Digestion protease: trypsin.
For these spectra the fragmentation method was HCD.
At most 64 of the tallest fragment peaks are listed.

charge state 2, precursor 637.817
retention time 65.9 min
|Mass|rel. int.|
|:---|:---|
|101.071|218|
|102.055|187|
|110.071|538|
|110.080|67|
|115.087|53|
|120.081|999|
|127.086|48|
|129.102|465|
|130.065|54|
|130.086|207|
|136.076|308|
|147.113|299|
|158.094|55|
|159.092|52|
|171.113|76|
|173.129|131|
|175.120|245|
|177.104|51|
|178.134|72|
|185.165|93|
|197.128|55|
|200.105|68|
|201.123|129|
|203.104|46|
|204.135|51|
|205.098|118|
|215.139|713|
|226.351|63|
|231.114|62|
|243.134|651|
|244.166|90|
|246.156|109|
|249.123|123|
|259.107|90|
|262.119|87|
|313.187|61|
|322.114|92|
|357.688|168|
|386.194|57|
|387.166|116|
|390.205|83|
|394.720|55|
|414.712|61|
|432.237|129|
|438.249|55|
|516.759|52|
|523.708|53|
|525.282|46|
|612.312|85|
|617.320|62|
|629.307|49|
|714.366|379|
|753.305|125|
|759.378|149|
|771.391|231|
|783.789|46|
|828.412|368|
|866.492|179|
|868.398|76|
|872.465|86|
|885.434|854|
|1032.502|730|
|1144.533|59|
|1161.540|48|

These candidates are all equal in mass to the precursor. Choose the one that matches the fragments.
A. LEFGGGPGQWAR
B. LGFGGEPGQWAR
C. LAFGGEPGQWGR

LEFGGGPGQWAR, option A. Matched b and y ion counts: 16 for A, 8 for B and 2 for C.

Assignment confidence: near certain, 99%
Assignments:
ion	m/z
immonium Q	101.07
immonium E	102.06
immonium F	120.08
y1-NH3	158.09
immonium W	159.09
y1	175.12
int(FG-CO)	177.10
int(FG)	205.10
a2	215.14
b2	243.13
y2	246.16
int(FGG)	262.12
y6++	357.69
y7++	386.19
b3	390.21
y8++	414.71
y3	432.24
y10++	516.76
y5	617.32
precursor-NH3++	629.31
y6	714.37
y7	771.39
y8	828.41
y9-NH3	868.40
y9	885.43
y10	1032.50
y11-NH3	1144.53
y11	1161.54